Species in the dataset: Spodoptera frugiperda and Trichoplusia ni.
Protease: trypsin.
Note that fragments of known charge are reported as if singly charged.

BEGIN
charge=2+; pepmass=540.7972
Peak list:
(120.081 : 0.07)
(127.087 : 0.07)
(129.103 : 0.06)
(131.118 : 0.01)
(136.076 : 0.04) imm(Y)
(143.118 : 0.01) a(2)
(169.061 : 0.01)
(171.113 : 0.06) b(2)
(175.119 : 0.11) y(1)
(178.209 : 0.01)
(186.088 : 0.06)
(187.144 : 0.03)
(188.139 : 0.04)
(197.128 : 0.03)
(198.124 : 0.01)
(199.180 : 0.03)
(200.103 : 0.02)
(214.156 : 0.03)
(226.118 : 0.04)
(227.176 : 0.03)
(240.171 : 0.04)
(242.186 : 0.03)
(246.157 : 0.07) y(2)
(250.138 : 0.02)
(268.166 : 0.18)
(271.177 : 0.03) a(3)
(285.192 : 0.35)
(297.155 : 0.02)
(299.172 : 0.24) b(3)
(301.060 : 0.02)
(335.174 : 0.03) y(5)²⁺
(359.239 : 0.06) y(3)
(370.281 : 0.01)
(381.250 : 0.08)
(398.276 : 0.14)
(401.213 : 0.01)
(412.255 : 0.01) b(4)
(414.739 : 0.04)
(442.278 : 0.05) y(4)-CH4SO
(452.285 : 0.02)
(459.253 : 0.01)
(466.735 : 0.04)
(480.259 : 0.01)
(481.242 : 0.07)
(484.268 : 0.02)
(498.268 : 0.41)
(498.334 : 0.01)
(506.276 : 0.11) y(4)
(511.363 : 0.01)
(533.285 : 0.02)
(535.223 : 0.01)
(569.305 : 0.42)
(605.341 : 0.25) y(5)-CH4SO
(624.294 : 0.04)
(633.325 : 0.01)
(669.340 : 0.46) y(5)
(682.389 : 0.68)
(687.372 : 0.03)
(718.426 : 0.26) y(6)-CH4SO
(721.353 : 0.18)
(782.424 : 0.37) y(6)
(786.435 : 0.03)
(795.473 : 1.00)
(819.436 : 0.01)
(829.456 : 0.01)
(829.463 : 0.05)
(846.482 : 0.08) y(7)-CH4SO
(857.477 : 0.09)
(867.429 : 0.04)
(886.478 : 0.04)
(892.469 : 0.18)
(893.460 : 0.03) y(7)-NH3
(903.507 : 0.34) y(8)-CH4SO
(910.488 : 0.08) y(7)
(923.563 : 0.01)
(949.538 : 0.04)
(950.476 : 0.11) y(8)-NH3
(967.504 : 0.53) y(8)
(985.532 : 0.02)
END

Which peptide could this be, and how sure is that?
IGQLYM[+15.9949]IAR 99%